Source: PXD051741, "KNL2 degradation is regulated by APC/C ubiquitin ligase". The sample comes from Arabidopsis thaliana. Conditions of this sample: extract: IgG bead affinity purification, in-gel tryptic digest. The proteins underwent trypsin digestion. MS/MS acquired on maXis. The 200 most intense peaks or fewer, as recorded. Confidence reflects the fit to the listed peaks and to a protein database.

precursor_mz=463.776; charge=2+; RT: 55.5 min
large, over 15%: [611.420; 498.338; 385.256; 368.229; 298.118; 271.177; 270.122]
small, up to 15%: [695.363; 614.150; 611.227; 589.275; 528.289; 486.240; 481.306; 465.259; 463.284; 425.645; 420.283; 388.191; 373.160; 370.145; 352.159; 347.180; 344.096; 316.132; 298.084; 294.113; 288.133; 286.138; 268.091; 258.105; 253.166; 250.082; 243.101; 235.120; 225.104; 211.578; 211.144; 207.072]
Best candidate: EWLLPLR (confidence 90%)
Chemical formula: C45H71N11O10 | Intensity explained: 63% | Backbone bonds with an ion: 3 of 6 | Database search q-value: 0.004 | Residues the ladder does not order: E1-W2, P5-R7
Fragment ions:
m/z 211.144: LP internal
m/z 271.177: y2-NH3
m/z 288.133: a2
m/z 298.118: b2-H2O
m/z 316.132: b2
m/z 368.229: y3-NH3
m/z 385.256: y3
m/z 481.306: y4-NH3
m/z 498.338: y4
m/z 611.420: y5